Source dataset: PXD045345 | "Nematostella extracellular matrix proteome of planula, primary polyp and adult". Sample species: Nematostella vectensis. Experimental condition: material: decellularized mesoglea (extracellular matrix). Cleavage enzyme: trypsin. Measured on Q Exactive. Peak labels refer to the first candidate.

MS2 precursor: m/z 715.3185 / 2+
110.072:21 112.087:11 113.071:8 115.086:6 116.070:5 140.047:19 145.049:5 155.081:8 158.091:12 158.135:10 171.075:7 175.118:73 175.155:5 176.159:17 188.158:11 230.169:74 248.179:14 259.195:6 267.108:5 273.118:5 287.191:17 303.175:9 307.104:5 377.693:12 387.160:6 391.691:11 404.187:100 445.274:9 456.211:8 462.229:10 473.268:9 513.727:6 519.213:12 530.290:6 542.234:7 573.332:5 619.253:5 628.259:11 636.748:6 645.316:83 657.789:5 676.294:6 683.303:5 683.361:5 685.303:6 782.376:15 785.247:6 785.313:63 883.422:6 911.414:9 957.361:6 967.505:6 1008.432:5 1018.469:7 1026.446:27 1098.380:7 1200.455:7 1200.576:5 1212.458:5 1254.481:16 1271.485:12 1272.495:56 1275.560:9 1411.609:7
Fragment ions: {"y1": 175.118, "y4": 404.187, "y5": 519.213, "y7": 785.313, "y9": 957.361, "b1": 287.191, "b2": 473.268, "b3": 530.290, "b4": 645.316, "b5": 782.376, "b5++": 391.691, "b6": 911.414, "b6++": 456.211, "b7": 1026.446, "b7++": 513.727, "b8++": 542.234, "b10++": 628.259, "y1-NH3": 158.091, "y2-NH3": 273.118, "y4-NH3": 387.160, "b7-H2O": 1008.432, "b10-H2O++": 619.253, "a1": 259.195, "a2": 445.274, "a6": 883.422, "HE internal": 267.108, "immonium H": 110.072, "immonium R-NH3": 112.087, "intact tag": 230.169}
Peptide call: [TMT6plex]-GWGDHEDGGDR, probability 99%
PTMs: a TMT 6/10/11-plex tag on the N-terminus; Elemental formula: C56[13C]4H85N18[15N]O22; Calculated mass: 1428.6221 Da; Mass error: +0.2 ppm; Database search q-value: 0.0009; Cleavage: one end was not made by the enzyme; Order taken from the database: G9-D10